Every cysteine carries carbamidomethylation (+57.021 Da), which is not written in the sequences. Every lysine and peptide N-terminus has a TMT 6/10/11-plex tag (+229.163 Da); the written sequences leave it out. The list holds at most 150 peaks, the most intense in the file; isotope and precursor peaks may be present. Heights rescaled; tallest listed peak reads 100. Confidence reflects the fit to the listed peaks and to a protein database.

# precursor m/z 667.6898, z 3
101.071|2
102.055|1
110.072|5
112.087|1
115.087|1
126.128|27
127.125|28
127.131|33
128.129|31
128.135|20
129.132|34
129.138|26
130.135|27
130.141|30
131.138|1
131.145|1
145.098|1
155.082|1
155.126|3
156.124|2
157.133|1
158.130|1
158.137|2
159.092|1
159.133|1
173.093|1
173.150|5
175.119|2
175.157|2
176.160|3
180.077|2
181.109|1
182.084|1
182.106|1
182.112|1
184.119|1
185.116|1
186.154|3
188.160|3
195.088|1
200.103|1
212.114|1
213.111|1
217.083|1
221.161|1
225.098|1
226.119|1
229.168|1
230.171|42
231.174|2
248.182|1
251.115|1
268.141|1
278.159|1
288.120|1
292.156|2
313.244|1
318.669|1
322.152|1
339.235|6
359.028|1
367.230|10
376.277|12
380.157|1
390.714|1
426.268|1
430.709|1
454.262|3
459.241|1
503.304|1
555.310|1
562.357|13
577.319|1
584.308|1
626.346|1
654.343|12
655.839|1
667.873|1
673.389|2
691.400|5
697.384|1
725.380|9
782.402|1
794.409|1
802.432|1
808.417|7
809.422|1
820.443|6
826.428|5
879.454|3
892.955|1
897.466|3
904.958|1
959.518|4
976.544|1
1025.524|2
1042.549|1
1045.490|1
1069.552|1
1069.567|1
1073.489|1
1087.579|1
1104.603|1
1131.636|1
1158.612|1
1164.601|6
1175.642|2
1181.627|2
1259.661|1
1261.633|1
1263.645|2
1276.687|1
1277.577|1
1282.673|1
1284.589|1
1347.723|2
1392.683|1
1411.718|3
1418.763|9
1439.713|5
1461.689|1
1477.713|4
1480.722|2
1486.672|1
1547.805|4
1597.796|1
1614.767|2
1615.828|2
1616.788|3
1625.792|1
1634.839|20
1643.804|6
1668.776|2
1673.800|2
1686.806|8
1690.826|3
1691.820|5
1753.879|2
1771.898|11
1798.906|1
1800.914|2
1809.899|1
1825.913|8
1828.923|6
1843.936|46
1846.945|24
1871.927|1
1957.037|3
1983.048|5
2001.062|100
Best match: HSEAATAQREEWK
Confidence: confident, 99%
Close rivals: none
Modifications: only the fixed ones | Elemental formula: C81[13C]8H139N23[15N]2O27 | Precursor mass error: -0.3 ppm | Bonds covered: 12 of 12 | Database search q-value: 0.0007 | Protein: Heterogeneous nuclear ribonucleoprotein D0 (HNRNPD, Q14103) | Protein's organism: Homo sapiens | Residues whose order the peaks leave open: none
Peaks accounted for: prec = 2001.062, cleaved tag = 230.171, reporter ion = 129.132, reporter ion = 127.131, reporter ion = 128.129, reporter ion = 130.141, reporter ion = 127.125, reporter ion = 130.135, reporter ion = 126.128, reporter ion = 129.138, y12 = 1634.839, reporter ion = 128.135, y2 = 562.357, b4 = 654.343, y1 = 376.277, b1 = 367.230, y10 = 1418.763, b5 = 725.380, b6-H2O = 808.417, y4 = 820.443, b9-NH3 = 1164.601, a1 = 339.235, y3 = 691.400, imm(H) = 110.072, b11 = 1439.713, b6 = 826.428, y5-NH3 = 959.518, y11 = 1547.805, b7 = 897.466, b2 = 454.262, a11 = 1411.718, b7-H2O = 879.454, b9 = 1181.627, imm(Q) = 101.071, cleaved tag iso1 = 231.174, b3++ = 292.156, y9 = 1347.723, y7 = 1175.642, b8 = 1025.524, y3-H2O = 673.389, y4-H2O = 802.432, imm(W) = 159.092, y5 = 976.544, y8 = 1276.687, b12 = 1625.792, imm(R-NH3) = 112.087, SEA internal = 288.120, y6-NH3 = 1087.579, imm(E) = 102.055, y6 = 1104.603, b6-H2O iso1 = 809.422, reporter ion = 131.138, a3 = 555.310, y7-NH3 = 1158.612, a12 = 1597.796, a4 = 626.346, a5 = 697.384, a2 = 426.268, b1++ = 184.119, b10++ = 655.839, b4-H2O++ = 318.669, reporter ion = 131.145, y8-NH3 = 1259.661

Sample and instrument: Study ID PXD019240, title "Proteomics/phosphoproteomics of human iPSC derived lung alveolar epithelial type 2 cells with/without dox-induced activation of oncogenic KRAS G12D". organism=Homo sapiens. Sample details: strain: iPSC line with NKX2-1 GFP and SFTPC tdTomato reporters; material: iPSC-derived alveolar epithelial type 2 cells; genotype: doxycycline-inducible KRAS G12D in AAVS1; extract: whole proteome; tmt mix: doxycycline vs vehicle. Proteolytic enzyme: trypsin. The measurements were made on Q Exactive HF-X. Fragment peaks have been charge-reduced to 1+ wherever their charge could be determined.